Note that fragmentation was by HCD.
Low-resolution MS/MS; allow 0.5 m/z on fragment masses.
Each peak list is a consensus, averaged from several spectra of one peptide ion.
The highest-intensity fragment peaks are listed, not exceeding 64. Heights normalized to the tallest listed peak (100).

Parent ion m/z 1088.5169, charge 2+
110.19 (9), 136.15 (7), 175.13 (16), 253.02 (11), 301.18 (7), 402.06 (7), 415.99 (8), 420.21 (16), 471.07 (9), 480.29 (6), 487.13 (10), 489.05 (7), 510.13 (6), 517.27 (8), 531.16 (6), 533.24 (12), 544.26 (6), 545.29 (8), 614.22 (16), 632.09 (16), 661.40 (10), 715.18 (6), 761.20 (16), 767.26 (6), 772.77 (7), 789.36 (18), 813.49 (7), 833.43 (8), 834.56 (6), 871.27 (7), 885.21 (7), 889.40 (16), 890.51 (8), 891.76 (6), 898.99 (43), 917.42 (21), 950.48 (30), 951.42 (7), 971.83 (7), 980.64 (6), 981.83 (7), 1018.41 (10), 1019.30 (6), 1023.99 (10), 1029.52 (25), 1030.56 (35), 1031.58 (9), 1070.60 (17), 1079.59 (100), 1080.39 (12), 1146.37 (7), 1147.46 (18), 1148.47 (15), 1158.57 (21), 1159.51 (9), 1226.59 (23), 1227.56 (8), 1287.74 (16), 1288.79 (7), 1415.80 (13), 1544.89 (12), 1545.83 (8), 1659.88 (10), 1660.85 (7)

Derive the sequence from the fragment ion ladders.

In neutral form, the 2+ precursor at m/z 1088.5169 has a mass of 2175.019 Da.

Starting from water plus a proton (19.018), the y series reads from the C-terminus:
y1 175.13: +156.11 = R
y? 420.21: +245.08 = tentatively M + N, order unknown
y? 533.24: +113.03 = L/I
y? 661.40: +128.16 = K/Q
y? 789.36: +127.96 = K/Q
y? 917.42: +128.06 = K/Q
y? 1030.56: +113.14 = L/I
y? 1158.57: +128.01 = K/Q
y? 1287.74: +129.17 = E
y? 1415.80: +128.06 = K/Q
y? 1544.89: +129.09 = E
y? 1659.88: +114.99 = D
Delta (MH+ - last y): 516.15 = a stretch of undetermined residues

b ladder, starting at 1.007 for a proton, read from the N-terminus:
b? 517.27: +516.26 = a stretch of undetermined residues
b? 632.09: +114.82 = D
b? 761.20: +129.11 = E
b? 889.40: +128.20 = K/Q
b? 1018.41: +129.01 = E
b? 1146.37: +127.96 = K/Q

Sequence with mass gaps: [516.26 Da]DE(K/Q)E(K/Q)L(K/Q)(K/Q)(K/Q)L[245.08 Da]R. L is written for L/I.

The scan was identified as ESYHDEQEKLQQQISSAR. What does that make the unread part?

ESYH accounts for the 516.26 gap (calc. 516.197).
SSA accounts for the 245.08 gap (calc. 245.101).
Its calculated mass is 2175.019 Da, and the precursor gives 2175.019.

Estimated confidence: 99%
Annotation: 110.19 (imm H) | 136.15 (imm Y) | 175.13 (y1) | 402.06 (y4-H2O) | 420.21 (y4) | 489.05 (a4) | 517.27 (b4) | 533.24 (y5) | 614.22 (b5-H2O) | 632.09 (b5) | 661.40 (y6) | 761.20 (b6) | 772.77 (y13++) | 789.36 (y7) | 871.27 (b7-H2O) | 889.40 (b7) | 890.51 (b7 M+1) | 898.99 (y15++) | 917.42 (y8) | 980.64 (y16++) | 1018.41 (b8) | 1019.30 (b8 M+1) | 1023.99 (y17++) | 1030.56 (y9) | 1031.58 (y9 M+1) | 1079.59 (precursor-H2O++) | 1146.37 (b9) | 1158.57 (y10) | 1159.51 (y10 M+1) | 1287.74 (y11) | 1288.79 (y11 M+1) | 1415.80 (y12) | 1544.89 (y13) | 1545.83 (y13 M+1) | 1659.88 (y14) | 1660.85 (y14 M+1)